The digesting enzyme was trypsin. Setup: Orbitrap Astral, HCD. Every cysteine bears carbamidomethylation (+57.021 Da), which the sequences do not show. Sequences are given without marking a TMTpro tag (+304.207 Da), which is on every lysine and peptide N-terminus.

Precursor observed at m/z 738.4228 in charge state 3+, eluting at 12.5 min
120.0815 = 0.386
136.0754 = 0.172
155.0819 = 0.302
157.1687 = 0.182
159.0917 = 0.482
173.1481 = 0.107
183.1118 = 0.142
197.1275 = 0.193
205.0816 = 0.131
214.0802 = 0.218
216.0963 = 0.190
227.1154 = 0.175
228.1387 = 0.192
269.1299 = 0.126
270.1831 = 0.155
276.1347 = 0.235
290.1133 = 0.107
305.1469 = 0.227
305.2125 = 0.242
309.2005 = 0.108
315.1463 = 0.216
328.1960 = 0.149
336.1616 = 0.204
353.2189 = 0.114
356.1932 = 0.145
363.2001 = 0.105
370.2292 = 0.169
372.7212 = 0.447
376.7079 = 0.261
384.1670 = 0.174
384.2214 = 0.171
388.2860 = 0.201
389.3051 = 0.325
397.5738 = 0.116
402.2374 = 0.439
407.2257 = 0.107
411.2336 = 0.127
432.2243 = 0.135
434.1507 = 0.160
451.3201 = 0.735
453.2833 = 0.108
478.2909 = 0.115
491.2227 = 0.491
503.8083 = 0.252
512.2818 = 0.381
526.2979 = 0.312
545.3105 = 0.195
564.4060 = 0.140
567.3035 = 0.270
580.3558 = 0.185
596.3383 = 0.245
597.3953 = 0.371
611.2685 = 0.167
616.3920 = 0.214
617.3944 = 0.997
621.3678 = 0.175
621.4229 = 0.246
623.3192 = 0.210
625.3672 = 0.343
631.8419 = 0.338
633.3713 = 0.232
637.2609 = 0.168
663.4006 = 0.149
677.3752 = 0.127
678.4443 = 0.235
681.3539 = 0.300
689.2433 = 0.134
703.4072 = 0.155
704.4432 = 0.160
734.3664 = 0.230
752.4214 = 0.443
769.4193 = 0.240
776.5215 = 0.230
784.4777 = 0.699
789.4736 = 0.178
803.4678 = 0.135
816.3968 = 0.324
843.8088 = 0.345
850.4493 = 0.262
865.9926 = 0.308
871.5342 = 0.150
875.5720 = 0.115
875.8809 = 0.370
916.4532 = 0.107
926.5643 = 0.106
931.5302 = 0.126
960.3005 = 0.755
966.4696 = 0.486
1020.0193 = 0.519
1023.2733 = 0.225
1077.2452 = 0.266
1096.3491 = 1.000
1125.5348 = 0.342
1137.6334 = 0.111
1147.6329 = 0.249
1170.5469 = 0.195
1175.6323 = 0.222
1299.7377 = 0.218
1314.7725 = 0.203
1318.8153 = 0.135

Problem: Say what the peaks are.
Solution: 617.3944 -> b(3); 451.3201 -> y(1); 159.0917 -> Imm-W; 120.0815 -> Imm-F; 1147.6329 -> b(7)-H2O; 621.4229 -> y(3); 305.2125 -> cleaved tag; 678.4443 -> y(4); 789.4736 -> y(5)-H2O; 564.4060 -> y(2); 803.4678 -> b(4); 931.5302 -> b(5)

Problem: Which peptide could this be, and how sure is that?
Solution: IAQWQSFQLEGGLK
P(correct): 99%
Competing matches: none

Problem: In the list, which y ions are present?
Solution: y1, y2, y3 and y4.

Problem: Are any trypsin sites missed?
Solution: No missed sites.

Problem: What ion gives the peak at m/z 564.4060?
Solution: The ion y(2) accounts for m/z 564.4060: the last 2 residues (LK), charge 1+.

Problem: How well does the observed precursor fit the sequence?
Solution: That is an error of -1.6 ppm, since the calculated m/z is 738.4240.